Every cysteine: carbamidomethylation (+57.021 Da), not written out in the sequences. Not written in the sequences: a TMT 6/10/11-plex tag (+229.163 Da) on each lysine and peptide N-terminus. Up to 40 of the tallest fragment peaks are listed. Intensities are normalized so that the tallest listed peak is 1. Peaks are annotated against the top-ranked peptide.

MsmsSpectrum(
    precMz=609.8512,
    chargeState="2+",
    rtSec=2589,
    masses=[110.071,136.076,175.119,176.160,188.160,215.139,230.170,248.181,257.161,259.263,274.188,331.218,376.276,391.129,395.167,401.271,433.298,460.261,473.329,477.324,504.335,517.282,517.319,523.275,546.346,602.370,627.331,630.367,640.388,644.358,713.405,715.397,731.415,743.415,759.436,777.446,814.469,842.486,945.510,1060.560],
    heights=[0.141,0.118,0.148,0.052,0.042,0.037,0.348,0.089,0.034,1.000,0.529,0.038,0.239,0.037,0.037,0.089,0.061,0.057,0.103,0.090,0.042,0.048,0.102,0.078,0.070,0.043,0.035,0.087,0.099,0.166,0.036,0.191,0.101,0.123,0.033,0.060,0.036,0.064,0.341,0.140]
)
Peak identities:
175.119 y1 +R
274.188 y2 +V
759.436 y7
331.218 b1 +T
460.261 b2 +E
517.282 b3 +G
630.367 b4 +L
731.415 b5 +T
945.510 b7 +VD
257.161 y2-NH3
713.405 b5-H2O
602.370 a4
230.170 intact tag
Likeliest peptide: TEGLTVDVR (99%)
PTMs: only the fixed ones
Theoretical neutral mass: 1217.6819 Da
Mass error: +4.9 ppm
Backbone bonds with an ion: 7 of 8
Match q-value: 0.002
Protein: Probable tRNA sulfurtransferase (thiI, O34595)
Organism: Bacillus subtilis
Observed mass: 1217.688 Da
Specificity: one end was not made by the enzyme
Order taken from the database: V6-D7

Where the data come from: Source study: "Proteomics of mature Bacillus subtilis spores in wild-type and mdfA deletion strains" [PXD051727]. The sample is from Bacillus subtilis PY79. Spores lysed in 8 M urea, reduced with TCEP, alkylated with chloroacetamide, digested with LysC and trypsin, C18 desalted, TMT10plex labelled, high-pH reversed-phase fractionated into 8 fractions; nano-UPLC C18 with Orbitrap Fusion Lumos HCD data-dependent acquisition. Recorded for this sample: strain: PY79; material: mature spores; extract: high pH reversed-phase peptide fraction; fraction: 2. Digestion was done with trypsin.